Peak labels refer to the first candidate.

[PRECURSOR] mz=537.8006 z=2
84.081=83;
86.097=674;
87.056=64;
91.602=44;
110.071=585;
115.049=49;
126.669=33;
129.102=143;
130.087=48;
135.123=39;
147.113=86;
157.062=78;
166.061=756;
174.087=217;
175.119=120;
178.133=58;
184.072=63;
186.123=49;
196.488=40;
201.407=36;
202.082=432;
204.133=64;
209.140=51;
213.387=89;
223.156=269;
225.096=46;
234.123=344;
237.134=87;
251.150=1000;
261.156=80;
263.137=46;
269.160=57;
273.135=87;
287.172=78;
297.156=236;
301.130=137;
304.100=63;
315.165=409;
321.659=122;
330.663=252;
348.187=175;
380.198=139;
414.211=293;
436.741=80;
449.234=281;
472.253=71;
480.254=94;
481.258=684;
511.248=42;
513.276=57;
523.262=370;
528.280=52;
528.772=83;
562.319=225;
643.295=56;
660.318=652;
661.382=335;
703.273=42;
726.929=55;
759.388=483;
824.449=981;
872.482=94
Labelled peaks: [(84.081, "imm. K-17"), (86.097, "imm. L/I"), (87.056, "internal GG-28"), (110.071, "imm. H"), (115.049, "internal GG"), (129.102, "y1-18"), (130.087, "y1-17"), (147.113, "y1"), (186.123, "y2-18"), (204.133, "y2"), (223.156, "a2"), (251.150, "b2"), (261.156, "y3"), (263.137, "internal YV"), (273.135, "internal HY-28"), (301.130, "internal HY"), (348.187, "y4"), (414.211, "b3"), (449.234, "y5"), (472.253, "y9-18(2+)"), (481.258, "y9(2+)"), (513.276, "b4"), (562.319, "y6"), (661.382, "y7"), (824.449, "y8")]
Call: IHYVITSGGK
Certainty: secure
Modifications: none; Calculated mass: 1073.5869 Da; Matched intensity: 52%; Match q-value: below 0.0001; Observed mass: 1073.587 Da
Apparently also in the isolation window: NSIVHSFNR/2 at m/z 537.28, with y1 175.119, b2 202.082, b3 315.165, y4 523.262, y5 660.318, y6 759.388

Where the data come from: Sample: Maribacter sp. MAR_2009_72. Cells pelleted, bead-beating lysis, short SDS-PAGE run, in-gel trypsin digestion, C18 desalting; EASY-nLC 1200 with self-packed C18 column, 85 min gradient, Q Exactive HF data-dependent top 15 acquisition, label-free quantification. Experimental condition: strain: MAR_2009_72 (DSM 29384); material: cells; medium: HaHa_100V with 0.3 g/L casamino acids; treatment: galactose; dose: 2 g/L; time: harvest at OD600 0.25. The digestion used trypsin. Instrument: Q Exactive HF; fragmentation: HCD.